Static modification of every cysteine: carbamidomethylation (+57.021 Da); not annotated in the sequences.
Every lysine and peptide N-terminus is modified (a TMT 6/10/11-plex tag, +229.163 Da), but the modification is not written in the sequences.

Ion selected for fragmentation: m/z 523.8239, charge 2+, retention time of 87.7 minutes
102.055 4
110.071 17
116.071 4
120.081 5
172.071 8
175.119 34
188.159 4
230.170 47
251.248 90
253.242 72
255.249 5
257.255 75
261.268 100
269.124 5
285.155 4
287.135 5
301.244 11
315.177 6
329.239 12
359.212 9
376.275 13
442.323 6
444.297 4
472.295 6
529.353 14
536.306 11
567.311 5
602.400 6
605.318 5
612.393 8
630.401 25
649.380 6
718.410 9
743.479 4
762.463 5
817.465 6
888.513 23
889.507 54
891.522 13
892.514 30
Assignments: 175.119 -> y1 +R, 605.318 -> y5, 718.410 -> y6 +L, 329.239 -> b1 +V, 442.323 -> b2 +L, 529.353 -> b3 +S, 630.401 -> b4 +T, 743.479 -> b5 +L, 287.135 -> y2-NH3, 612.393 -> b4-H2O, 301.244 -> a1, 102.055 -> imm E, 230.170 -> cleaved tag
Best match: VLSTLER (confidence 0.65); or VISTLER (confidence 0.35)
The sequence fits with Ile and with Leu.
Precursor neutral mass: 1045.633 Da

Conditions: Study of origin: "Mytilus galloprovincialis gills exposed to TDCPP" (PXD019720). This one is from Mytilus galloprovincialis. Sample details: run type: fraction series; material: gills; mixed conditions: control, solvent control (acetone) and TDCPP 10 µg/L at 7 and 28 days; extract: high pH reversed-phase peptide fraction; fraction: fraction 4. The protein sample was treated with trypsin for digestion. These spectra were measured on LTQ Orbitrap Elite.